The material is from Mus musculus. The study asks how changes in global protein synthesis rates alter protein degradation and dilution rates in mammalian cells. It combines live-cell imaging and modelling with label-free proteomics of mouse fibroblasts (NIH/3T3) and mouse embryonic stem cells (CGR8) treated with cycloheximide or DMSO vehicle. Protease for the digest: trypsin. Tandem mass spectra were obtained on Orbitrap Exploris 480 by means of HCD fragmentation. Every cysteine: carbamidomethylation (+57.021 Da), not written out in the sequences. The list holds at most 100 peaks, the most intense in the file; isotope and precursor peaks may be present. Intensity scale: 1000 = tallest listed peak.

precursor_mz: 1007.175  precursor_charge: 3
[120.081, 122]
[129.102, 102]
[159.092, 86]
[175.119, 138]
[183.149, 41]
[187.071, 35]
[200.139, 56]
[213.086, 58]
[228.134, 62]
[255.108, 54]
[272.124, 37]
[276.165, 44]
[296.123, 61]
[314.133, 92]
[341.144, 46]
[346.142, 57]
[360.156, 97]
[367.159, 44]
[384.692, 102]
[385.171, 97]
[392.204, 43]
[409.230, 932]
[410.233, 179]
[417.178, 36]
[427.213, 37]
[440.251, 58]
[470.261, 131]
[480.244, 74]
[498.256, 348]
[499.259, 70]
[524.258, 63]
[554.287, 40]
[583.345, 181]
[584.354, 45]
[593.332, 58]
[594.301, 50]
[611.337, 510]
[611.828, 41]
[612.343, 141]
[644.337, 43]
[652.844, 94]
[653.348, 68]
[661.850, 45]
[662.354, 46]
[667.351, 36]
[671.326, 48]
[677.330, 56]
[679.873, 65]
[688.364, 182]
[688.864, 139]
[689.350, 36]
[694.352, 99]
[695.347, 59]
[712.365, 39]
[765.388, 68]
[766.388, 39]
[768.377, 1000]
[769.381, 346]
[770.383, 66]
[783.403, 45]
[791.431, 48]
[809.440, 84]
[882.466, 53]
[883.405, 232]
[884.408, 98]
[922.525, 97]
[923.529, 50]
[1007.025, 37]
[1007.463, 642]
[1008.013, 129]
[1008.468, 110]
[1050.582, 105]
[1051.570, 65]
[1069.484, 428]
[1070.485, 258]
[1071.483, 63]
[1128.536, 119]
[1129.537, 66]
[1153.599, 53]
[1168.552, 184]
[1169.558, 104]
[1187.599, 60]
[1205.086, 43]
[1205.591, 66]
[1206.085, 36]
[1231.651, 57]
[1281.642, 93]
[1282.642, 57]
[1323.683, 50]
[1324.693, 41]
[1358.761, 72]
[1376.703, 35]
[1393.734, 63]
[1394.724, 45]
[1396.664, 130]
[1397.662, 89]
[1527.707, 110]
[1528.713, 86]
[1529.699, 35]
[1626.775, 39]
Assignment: LPDTALPTLQNGTAVMDLVWDPFDPHR 0.95
Modifications: none
Molecular formula: C136H207N35O41S
Matched intensity: 69%
Bonds covered: 17 of 26
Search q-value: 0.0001
From protein: Coronin-7 (Coro7, Q9D2V7)
Marked peaks:
y1+ 175.119
y3+ 409.230
y4+ 524.258
y5+ 671.326
y6+ 768.377
y6++ 384.692
y7+ 883.405
y8+ 1069.484
y9+ 1168.552
y10+ 1281.642
y11+ 1396.664
y12+ 1527.707
y13+ 1626.775
y21++ 1205.086
b5+ 498.256
b6+ 611.337
b8+ 809.440
b9+ 922.525
b10+ 1050.582
b14+ 1393.734
y3-NH3+ 392.204
b5-H2O+ 480.244
b6-H2O+ 593.332
b8-H2O+ 791.431
b14-NH3+ 1376.703
a2+ 183.149
a5+ 470.261
a6+ 583.345
PD internal 213.086
PDT-H2O internal 296.123
PDT internal 314.133
VMD internal 346.142
MDL internal 360.156
PDTA internal 385.171
AVMD internal 417.178
PTLQ internal 440.251
imm. F 120.081
imm. W 159.092
y3+ M+1 410.233
b5+ M+1 499.259
b6+ M+1 612.343
y6+ M+1 769.381
y6+ M+2 770.383
y7+ M+1 884.408
b9+ M+1 923.529
y8+ M+1 1070.485
y8+ M+2 1071.483
y9+ M+1 1169.558
y21++ M+1 1205.591
y21++ M+2 1206.085
y10+ M+1 1282.642
y11+ M+1 1397.662
y12+ M+1 1528.713